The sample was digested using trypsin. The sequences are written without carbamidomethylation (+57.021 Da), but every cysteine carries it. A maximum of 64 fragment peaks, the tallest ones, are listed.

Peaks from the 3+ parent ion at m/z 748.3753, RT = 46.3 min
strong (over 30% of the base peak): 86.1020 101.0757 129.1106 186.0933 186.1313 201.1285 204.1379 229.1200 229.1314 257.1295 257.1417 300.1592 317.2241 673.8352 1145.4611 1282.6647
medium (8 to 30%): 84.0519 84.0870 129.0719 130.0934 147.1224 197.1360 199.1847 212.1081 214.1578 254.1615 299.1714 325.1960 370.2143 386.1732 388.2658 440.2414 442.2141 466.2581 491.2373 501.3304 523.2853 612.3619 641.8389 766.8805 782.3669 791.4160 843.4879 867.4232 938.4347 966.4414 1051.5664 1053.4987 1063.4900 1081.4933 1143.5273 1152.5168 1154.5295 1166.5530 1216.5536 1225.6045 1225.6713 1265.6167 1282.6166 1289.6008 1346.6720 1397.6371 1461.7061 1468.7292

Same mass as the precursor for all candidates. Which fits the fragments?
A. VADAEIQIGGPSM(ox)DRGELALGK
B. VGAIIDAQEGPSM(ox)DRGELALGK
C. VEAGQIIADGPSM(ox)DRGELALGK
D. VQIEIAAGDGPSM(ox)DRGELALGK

Choose C, VEAGQIIADGPSM(ox)DRGELALGK.

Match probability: 99%
Assigned peaks: 201.1285 -> a2 | 204.1379 -> y2 | 229.1200 -> b2 | 257.1295 -> int. AGQ | 299.1714 -> int. GQI | 300.1592 -> b3 | 317.2241 -> y3 | 370.2143 -> int. AGQI | 386.1732 -> int. EAGQ | 388.2658 -> y4 | 501.3304 -> y5 | 612.3619 -> y6-H2O | 641.8389 -> y13-CH4SO^2 | 673.8352 -> y13^2 | 766.8805 -> y15^2 | 843.4879 -> y8 | 1051.5664 -> b11 | 1063.4900 -> y21-H2O^2 | 1225.6713 -> y12-CH4SO | 1289.6008 -> y12 | 1346.6720 -> y13 | 1461.7061 -> y14